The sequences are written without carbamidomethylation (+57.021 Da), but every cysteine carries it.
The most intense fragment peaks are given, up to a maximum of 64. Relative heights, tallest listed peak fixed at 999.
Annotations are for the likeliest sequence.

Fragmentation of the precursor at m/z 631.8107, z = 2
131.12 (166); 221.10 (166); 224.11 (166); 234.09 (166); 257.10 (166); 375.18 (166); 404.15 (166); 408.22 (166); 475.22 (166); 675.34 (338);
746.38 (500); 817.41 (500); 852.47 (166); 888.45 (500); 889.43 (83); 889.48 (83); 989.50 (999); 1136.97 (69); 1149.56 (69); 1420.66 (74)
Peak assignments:
m/z 475.22: y4
m/z 675.34: y6 +SL
m/z 746.38: y7 +A
m/z 817.41: y8 +A
m/z 888.45: y9 +A
m/z 989.50: y10 +T
Candidates, best first:
1. ICTAAASLNGER [0.99]
Intensity explained: 62%
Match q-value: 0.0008
Protein match: Vesicle transport v-SNARE 13-like isoform X1 (LOC101494434, A0A1S2XN11)
Protein positions: 22-33
Residues the ladder does not order: I1-C2, S7-L8, N9-R12

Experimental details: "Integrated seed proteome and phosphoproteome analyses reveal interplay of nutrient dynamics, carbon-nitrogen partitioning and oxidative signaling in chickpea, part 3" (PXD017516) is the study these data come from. Source organism: Cicer arietinum. Cleavage enzyme: trypsin. Mass spectrometer used: TripleTOF 6600.